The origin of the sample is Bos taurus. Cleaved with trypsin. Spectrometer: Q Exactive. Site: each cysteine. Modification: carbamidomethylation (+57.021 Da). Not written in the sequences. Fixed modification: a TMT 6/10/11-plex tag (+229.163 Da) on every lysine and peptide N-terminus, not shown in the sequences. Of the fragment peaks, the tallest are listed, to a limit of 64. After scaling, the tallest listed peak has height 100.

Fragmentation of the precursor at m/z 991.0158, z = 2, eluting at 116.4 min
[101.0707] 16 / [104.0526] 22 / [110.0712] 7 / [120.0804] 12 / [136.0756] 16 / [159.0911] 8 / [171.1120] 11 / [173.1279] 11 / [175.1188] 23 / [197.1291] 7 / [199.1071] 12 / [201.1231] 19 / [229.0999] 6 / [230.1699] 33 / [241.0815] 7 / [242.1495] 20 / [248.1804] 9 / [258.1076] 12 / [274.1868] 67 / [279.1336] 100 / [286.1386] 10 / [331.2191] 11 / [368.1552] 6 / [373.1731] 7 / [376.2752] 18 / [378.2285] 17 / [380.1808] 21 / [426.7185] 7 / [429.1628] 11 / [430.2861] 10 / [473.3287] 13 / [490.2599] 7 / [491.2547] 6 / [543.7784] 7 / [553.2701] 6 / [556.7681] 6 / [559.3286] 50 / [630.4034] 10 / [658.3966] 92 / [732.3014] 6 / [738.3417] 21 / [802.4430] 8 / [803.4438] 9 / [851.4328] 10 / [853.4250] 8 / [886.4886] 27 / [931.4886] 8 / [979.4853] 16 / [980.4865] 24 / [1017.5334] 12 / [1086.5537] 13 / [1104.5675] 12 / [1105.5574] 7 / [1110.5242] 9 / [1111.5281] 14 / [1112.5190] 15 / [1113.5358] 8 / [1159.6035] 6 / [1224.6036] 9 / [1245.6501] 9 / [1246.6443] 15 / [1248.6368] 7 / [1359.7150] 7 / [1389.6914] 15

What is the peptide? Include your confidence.
TVEVPMMSIGDLVTPY, probability 0.99

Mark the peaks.
279.1336,y2+
658.3966,b4+
559.3286,b3+
230.1699,whole tag
886.4886,b6+
104.0526,immonium M
380.1808,y3+
136.0756,immonium Y
1389.6914,b11+
1086.5537,b8-H2O+
1104.5675,b8+
1017.5334,b7+
331.2191,b1+
286.1386,int IGD
630.4034,a4+
430.2861,b2+
373.1731,int SIGD

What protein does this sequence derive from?
Serpin A3-8 (SERPINA3-8, A6QPQ2), residues 235 to 250.

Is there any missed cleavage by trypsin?
No, none.

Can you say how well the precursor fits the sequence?
From the calculated m/z, 991.0148, an error of +1.0 ppm follows.